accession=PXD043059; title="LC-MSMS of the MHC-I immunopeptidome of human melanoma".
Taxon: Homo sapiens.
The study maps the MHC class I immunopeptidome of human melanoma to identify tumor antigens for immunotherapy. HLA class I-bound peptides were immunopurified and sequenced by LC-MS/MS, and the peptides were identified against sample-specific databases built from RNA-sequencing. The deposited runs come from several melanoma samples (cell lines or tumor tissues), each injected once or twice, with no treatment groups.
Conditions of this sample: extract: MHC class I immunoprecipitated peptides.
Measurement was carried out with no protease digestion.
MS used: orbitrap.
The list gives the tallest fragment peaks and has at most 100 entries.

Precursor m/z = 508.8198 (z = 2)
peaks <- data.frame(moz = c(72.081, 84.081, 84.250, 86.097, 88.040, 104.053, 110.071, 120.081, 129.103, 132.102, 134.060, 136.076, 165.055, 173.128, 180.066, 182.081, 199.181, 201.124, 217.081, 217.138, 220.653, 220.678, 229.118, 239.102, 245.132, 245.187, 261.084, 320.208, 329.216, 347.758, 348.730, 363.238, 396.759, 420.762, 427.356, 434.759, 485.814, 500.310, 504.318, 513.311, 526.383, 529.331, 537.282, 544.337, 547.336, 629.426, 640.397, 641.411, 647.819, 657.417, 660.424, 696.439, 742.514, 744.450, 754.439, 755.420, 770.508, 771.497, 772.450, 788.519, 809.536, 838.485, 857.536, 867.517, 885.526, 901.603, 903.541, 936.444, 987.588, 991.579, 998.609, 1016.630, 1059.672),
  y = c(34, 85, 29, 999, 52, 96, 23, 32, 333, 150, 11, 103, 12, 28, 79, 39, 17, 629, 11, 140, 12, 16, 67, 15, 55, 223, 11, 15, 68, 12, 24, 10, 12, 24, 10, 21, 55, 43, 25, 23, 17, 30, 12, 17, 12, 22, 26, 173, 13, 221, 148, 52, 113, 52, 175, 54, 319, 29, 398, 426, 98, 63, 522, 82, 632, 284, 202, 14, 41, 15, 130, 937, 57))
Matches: {"DLKRKMIL": "near certain, 99%"}
Mods: none
Formula: C45H85N13O11S
Monoisotopic mass: 1015.6212 Da
Precursor error: +3.8 ppm
Protein match: DNA replication licensing factor MCM2 (MCM2, P49736)
Residues the ladder does not order: none
Annotated peaks:
84.081,K-17 immonium
86.097,L/I immonium
88.040,a1
104.053,M immonium
132.102,y1
201.124,a2
217.138,int. MI-28
229.118,b2
245.132,int. MI
245.187,y2
329.216,a3
434.759,b7-17^2
500.310,parent-17^2
504.318,y4
513.311,b4
526.383,int. LKRK
529.331,int. RKMI
544.337,int. KRKM
641.411,b5
660.424,y5
754.439,b6-18
755.420,b6-17
771.497,y6-17
772.450,b6
788.519,y6
867.517,b7-18
901.603,y7
1016.630,parent